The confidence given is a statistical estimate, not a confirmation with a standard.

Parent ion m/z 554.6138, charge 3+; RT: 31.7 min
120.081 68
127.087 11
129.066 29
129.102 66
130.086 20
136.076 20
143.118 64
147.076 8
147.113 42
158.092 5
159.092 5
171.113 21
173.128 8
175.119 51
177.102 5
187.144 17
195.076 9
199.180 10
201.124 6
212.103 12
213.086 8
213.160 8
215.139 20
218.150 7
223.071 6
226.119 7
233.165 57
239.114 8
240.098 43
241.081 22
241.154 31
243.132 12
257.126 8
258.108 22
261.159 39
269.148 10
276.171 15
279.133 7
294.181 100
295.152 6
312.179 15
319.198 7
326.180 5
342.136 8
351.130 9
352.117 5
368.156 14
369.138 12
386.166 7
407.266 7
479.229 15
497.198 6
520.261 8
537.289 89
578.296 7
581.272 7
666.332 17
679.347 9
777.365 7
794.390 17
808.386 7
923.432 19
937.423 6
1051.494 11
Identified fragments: y1 +R at 175.12 | y2 +H at 312.18 | y4 +PQ at 537.29 | y4 2+ at 269.15 | y5 +E at 666.33 | y6 +Q at 794.39 | y7 +E at 923.43 | y8 +Q at 1051.49 | b2 +(+27.99)-VL at 241.15 | y1-NH3 at 158.09 | y2-NH3 at 295.15 | y4-NH3 at 520.26 | y6-NH3 at 777.37 | y9-H2O 2+ at 581.27 | a2 at 213.16 | internal EQQ-H2O at 368.16 | internal EQQ at 386.17
Peptide matches:
  (+27.99)-VLLEQQEQEPQHR | 85%
  other | 15%
Modifications: formylation on the N-terminus
Elemental formula: C70H112N22O25
Calculated monoisotopic mass: 1660.8169 Da
Intensity explained: 26%
Cleavages seen: 8 of 12
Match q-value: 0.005
Order taken from the database: V1-L2, L3-Q5, P10-Q11

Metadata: The digesting enzyme was trypsin. Fragmentation type: HCD.